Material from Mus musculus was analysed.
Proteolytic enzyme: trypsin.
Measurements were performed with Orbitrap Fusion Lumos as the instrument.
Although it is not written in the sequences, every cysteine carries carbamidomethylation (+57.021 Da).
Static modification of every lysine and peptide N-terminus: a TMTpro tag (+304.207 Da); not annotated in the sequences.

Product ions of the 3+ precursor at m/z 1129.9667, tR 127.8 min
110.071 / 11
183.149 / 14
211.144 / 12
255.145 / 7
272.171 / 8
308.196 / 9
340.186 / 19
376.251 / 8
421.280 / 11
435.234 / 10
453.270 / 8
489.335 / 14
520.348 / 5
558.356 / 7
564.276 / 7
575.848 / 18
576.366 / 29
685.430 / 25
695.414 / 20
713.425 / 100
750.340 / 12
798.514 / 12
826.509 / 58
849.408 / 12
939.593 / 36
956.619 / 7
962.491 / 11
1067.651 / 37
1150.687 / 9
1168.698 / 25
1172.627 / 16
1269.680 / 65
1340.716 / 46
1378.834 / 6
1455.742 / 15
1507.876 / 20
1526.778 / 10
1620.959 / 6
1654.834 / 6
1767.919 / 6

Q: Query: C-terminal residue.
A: Arginine (R).

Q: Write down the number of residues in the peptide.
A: 28 amino acid residues.

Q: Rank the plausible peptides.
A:
* ALSHILQTPIEILQADAPPIIVGEEYPR: near certain

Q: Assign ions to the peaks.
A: 272.171 = y2+; 435.234 = y3+; 564.276 = y4+; 750.340 = y6+; 849.408 = y7+; 962.491 = y8+; 1172.627 = y10+; 1269.680 = y11+; 1340.716 = y12+; 1455.742 = y13+; 1526.778 = y14+; 1654.834 = y15+; 1767.919 = y16+; 376.251 = b1+; 489.335 = b2+; 576.366 = b3+; 713.425 = b4+; 826.509 = b5+; 939.593 = b6+; 1067.651 = b7+; 1168.698 = b8+; 1378.834 = b10+; 1507.876 = b11+; 1620.959 = b12+; 255.145 = y2-NH3+; 558.356 = b3-H2O+; 695.414 = b4-H2O+; 1150.687 = b8-H2O+; 575.848 = b8-H2O++; 685.430 = a4+; 798.514 = a5+; 183.149 = internal PI-CO; 211.144 = internal PI; 308.196 = internal PPI; 340.186 = internal PIE; 421.280 = internal PPII; 453.270 = internal PIEI; 520.348 = internal PPIIV; 110.071 = Imm-H

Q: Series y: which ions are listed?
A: y2, y3, y4, y6, y7, y8, y10, y11, y12, y13, y14, y15 and y16.

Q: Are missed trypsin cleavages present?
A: None.

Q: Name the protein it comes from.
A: Deubiquitinase OTUD6B (Otud6b, Q8K2H2), residues 234 to 261.

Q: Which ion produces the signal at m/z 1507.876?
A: The ion b11+ gives the peak at m/z 1507.876; it corresponds to the first 11 residues (ALSHILQTPIE), charge 1+.